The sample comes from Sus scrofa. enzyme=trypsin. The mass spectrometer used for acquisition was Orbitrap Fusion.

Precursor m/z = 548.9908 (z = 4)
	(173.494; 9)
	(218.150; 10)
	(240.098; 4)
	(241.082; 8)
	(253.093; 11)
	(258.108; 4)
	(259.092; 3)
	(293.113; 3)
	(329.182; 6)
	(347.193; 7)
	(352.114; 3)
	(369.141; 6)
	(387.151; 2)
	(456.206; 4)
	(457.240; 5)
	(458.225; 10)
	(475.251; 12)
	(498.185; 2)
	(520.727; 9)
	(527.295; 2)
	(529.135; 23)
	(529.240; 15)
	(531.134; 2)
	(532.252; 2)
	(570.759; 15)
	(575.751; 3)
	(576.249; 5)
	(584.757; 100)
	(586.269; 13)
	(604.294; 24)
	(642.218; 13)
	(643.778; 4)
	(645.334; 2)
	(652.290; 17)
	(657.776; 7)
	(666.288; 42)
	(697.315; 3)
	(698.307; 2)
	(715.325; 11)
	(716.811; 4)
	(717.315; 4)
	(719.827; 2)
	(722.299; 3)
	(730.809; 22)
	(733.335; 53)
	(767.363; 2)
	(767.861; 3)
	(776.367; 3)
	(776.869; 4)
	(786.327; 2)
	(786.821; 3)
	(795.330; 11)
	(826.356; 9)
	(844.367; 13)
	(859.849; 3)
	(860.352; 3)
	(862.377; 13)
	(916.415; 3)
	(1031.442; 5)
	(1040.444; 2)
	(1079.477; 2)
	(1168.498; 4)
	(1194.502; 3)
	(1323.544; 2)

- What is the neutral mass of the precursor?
  2191.934 Da = 4 × (m/z − 1.00728).

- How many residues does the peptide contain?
  Length: 17 residues.

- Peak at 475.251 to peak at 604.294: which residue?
  With a residue mass of 129.043, glutamate (E) matches the gap of 129.043.

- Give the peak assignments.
  - 218.150: y2 +AK
- 347.193: y3 +E
- 475.251: y4 +Q
- 604.294: y5 +E
- 733.335: y6 +E
- 862.377: y7 +E
- 719.827: y11^2+
- 776.367: y12^2+ +L
- 253.093: b2 +HD
- 529.135: b4 +C[+58.0055]D
- 642.218: b5 +L
- 456.206: b7^2+ +LR
- 1040.444: b8 +E
- 520.727: b8^2+
- 1168.498: b9 +Q
- 584.757: b9^2+
- 666.288: b10^2+ +Y
- 730.809: b11^2+ +E
- 795.330: b12^2+ +E
- 859.849: b13^2+ +E
- 329.182: y3-H2O
- 457.240: y4-H2O
- 458.225: y4-NH3
- 715.325: y6-H2O
- 844.367: y7-H2O
- 767.363: y12-H2O^2+
- 767.861: y12-NH3^2+
- 575.751: b9-H2O^2+
- 576.249: b9-NH3^2+
- 657.776: b10-NH3^2+
- 722.299: b11-NH3^2+
- 786.327: b12-H2O^2+
- 786.821: b12-NH3^2+
- 240.098: internal-EQ-H2O
- 241.082: internal-EE-H2O
- 258.108: internal-EQ
- 259.092: internal-EE
- 293.113: internal-YE
- 369.141: internal-EEQ-H2O
- 387.151: internal-EEQ
- 527.295: internal-LREQ
- 776.869: y12^2+ M+1
- 860.352: b13^2+ M+1

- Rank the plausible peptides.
  HDC[+58.0055]DLLREQYEEEQEAK (99%)

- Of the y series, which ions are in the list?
  y2, y3, y4, y5, y6, y7, y11 and y12.

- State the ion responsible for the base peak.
  m/z 584.757 is identified as b9^2+, representing the first 9 residues (HDCDLLREQ), charge 2+.

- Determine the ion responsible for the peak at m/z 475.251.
  For m/z 475.251, the assignment is y4: the last 4 residues (QEAK), charge 1+.

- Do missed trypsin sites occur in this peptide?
  1; cleavage was missed after R7.